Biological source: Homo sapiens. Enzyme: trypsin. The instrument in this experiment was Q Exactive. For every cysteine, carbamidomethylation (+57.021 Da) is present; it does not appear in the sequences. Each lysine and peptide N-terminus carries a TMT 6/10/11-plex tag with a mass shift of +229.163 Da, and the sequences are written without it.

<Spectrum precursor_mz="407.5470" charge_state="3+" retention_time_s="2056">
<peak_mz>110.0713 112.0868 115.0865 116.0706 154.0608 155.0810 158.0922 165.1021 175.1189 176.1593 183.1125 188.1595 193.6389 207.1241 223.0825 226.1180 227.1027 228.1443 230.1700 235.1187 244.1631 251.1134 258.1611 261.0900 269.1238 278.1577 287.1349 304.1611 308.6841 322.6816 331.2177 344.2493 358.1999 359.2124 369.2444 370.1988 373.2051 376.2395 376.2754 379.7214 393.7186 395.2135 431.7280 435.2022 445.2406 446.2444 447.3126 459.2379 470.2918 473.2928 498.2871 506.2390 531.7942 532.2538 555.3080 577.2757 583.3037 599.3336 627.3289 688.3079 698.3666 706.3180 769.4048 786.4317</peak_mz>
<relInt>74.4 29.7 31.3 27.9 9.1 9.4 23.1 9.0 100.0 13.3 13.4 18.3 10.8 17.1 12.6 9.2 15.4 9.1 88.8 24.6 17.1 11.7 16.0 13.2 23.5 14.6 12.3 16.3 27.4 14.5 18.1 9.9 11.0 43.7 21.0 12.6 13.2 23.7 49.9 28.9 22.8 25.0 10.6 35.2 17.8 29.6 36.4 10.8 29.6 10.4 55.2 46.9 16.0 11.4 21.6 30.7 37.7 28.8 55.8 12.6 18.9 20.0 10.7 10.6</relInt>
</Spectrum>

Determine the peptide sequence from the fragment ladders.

The precursor sits at m/z 407.5470 with charge 3+, so the neutral mass is 1219.619 Da.

The y series is read from the C-terminus and starts from water plus a proton (19.018):
y1 175.1189: +156.1011 = R
y2 304.1611: +129.0422 = E
y3 435.2022: +131.0411 = M
y4 506.2390: +71.0368 = A
y5 577.2757: +71.0367 = A
y6 706.3180: +129.0423 = E
Remaining mass between the last y ion and MH+: 514.31 = a gap that could be E + R, or V + W, after taking off the terminal +229.16

From the N-terminus, the b series, with one proton (1.007) as its origin:
b1 359.2124: +358.2051 = E with the terminal +229.16
b? 786.4317: +427.2193 = unidentified residues
The whole peptide (MH+ - H2O) lies 416.18 above the last b ion, matching unidentified residues

The complement of y 706.3180 lies 156.10 from b 359.2124: R

With a calculated mass of 1219.618 Da, EREAAMER is the matched peptide.

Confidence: near certain, 99%
Annotation: [(175.1189, "y1+"), (304.1611, "y2+"), (435.2022, "y3+"), (506.2390, "y4+"), (577.2757, "y5+"), (706.3180, "y6+"), (359.2124, "b1+"), (258.1611, "b2++"), (322.6816, "b3++"), (358.1999, "b4++"), (786.4317, "b5+"), (393.7186, "b5++"), (459.2379, "b6++"), (158.0922, "y1-NH3+"), (287.1349, "y2-NH3+"), (688.3079, "y6-H2O+"), (498.2871, "b2-NH3+"), (627.3289, "b3-NH3+"), (698.3666, "b4-NH3+"), (769.4048, "b5-NH3+"), (331.2177, "a1+"), (112.0868, "immonium R-NH3"), (230.1700, "intact tag")]